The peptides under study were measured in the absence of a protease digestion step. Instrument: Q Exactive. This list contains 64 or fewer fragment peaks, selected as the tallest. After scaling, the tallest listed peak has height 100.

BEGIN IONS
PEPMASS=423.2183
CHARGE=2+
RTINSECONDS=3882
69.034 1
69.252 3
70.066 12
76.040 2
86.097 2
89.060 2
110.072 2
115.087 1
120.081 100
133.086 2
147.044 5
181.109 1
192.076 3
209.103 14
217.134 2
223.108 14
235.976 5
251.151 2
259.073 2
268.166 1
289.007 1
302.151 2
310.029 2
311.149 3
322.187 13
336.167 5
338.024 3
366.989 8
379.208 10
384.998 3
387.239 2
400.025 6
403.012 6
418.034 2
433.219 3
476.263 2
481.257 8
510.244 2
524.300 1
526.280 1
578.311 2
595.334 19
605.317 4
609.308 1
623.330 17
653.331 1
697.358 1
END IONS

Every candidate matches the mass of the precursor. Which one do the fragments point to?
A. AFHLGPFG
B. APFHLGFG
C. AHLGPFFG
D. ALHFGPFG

Pick C, AHLGPFFG.

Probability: 0.99
Interpreted peaks:
- y1, 76.040
- y2, 223.108
- b2, 209.103
- b3, 322.187
- b4, 379.208
- b5, 476.263
- b6, 623.330
- b6-18, 605.317
- a2, 181.109
- a6, 595.334
- internal HL, 251.151
- internal LGP, 268.166
- internal GPF, 302.151
- imm(P), 70.066
- imm(L/I), 86.097
- imm(H), 110.072
- imm(F), 120.081